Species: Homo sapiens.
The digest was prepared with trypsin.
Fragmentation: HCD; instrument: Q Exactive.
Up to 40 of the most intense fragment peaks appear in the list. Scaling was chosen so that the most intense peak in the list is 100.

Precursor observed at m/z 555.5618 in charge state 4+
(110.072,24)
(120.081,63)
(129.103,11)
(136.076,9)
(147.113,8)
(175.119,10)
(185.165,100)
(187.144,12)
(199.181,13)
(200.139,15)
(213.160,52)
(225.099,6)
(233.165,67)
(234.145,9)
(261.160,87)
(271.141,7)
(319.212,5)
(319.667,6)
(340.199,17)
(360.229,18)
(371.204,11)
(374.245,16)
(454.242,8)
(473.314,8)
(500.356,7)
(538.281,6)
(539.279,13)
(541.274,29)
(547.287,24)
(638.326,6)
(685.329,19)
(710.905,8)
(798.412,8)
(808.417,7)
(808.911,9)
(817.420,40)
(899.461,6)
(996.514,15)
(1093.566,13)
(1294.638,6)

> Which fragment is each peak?
110.07: H immonium
120.08: F immonium
129.10: y1-H2O
147.11: y1
185.17: a2
213.16: b2
225.10: int(HS)
233.17: int(LF-CO)
234.15: y2
261.16: int(LF)
340.20: int(PK(+114.04))
360.23: b3
371.20: y3
374.25: int(LFL)
454.24: int(PK(+114.04)N)
473.31: b4
541.27: int(PK(+114.04)NS)
547.29: y10^2
638.33: int(PK(+114.04)NSP)
685.33: y6
798.41: y7
808.42: y14-H2O^2
808.91: y14-NH3^2
817.42: y14^2
899.46: y8
996.51: y9
1093.57: y10
1294.64: y12

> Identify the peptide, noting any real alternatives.
VLFLIPK(+114.04)NSPPTLEGQHSK (confident)